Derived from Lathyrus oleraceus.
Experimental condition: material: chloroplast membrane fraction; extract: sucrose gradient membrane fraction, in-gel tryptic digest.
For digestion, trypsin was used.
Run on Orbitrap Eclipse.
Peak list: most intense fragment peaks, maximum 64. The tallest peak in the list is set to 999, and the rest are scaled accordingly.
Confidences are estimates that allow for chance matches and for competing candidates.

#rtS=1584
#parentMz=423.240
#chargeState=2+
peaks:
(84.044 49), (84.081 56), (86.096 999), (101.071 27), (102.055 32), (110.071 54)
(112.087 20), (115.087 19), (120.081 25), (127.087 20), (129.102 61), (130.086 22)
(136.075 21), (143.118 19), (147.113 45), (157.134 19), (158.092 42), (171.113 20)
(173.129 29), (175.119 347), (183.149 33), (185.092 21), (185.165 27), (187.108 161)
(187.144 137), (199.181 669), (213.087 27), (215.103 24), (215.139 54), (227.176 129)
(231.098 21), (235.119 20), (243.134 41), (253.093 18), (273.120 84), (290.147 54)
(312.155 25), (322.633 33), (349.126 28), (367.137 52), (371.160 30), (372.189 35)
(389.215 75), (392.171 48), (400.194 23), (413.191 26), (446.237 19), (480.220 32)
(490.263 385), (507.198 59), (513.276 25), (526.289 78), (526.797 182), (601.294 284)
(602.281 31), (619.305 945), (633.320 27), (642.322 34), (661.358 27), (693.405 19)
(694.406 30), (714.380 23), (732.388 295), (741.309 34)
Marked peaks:
y1 175.119
y2 290.147
y3 389.215
y4 490.263
y5 619.305
y6 732.388
b2 227.176
y1-NH3 158.092
y2-NH3 273.120
y3-NH3 372.189
y5-H2O 601.294
y5-NH3 602.281
y6-H2O 714.380
a2 199.181
int VD-CO 187.108
int ET-H2O 213.087
int VD 215.103
int LE-CO 215.139
int ET 231.098
int LE 243.134
E-H2O immonium 84.044
L/I immonium 86.096
E immonium 102.055
R-NH3 immonium 112.087
Proposed sequence: LLETVDR - 0.99
Molecular formula: C36H64N10O13
Bonds covered: 6 of 6
Measured neutral mass: 844.465 Da
Residues whose order the peaks leave open: none